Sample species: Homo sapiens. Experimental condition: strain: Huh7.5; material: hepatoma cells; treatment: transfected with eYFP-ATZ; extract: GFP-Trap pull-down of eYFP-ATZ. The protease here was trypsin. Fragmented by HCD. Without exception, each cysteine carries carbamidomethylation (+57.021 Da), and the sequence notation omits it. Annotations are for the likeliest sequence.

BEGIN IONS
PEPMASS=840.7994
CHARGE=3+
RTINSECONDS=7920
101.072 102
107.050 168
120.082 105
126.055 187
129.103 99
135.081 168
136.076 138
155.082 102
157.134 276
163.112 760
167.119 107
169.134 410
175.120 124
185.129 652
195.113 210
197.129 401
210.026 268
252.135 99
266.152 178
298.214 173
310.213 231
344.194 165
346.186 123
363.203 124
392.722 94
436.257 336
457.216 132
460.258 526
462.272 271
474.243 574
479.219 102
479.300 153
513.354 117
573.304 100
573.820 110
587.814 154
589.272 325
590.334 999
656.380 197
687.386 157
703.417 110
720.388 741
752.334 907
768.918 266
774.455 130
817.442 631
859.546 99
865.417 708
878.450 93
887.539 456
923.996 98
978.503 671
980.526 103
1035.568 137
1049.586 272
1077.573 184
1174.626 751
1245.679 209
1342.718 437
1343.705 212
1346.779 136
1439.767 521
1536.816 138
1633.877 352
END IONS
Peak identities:
- 175.12: y1 +R
- 346.19: y4 +GGG
- 474.24: y5 +Q
- 589.27: y6 +D
- 752.33: y7 +Y
- 865.42: y8 +L
- 978.50: y9 +L
- 1077.57: y10 +V
- 1174.63: y11 +P
- 587.81: y11^2
- 1342.72: y13 +PA
- 1439.77: y14 +P
- 720.39: y14^2
- 1536.82: y15 +P
- 768.92: y15^2
- 1633.88: y16 +P
- 817.44: y16^2
- 185.13: b2 +AL
- 298.21: b3 +L
- 887.54: b9
- 1346.78: b14
- 457.22: y5-NH3
- 167.12: b2-H2O
- 157.13: a2
- 859.55: a9
- 155.08: internal PG
- 169.13: internal PV-CO
- 195.11: internal PP
- 197.13: internal PV
- 252.14: internal PGP
- 266.15: internal PPA
- 310.21: internal PVL
- 363.20: internal PPPA
- 436.26: internal PPLQ
- 460.26: internal PPPPA
- 462.27: internal PGPPL
- 590.33: internal PGPPLQ
- 101.07: Imm-Q
- 136.08: Imm-Y
Peptide call: ALLPGPPLQPPPPAPVLLYDQGGGR (confidence 90%)
Elemental formula: C118H186N30O31
Theoretical neutral mass: 2519.3900 Da
Bond coverage: 15 of 24
Taxon: Homo sapiens
Precursor neutral mass: 2519.376 Da
Order taken from the database: A1-L2, P4-Q9, P13-A14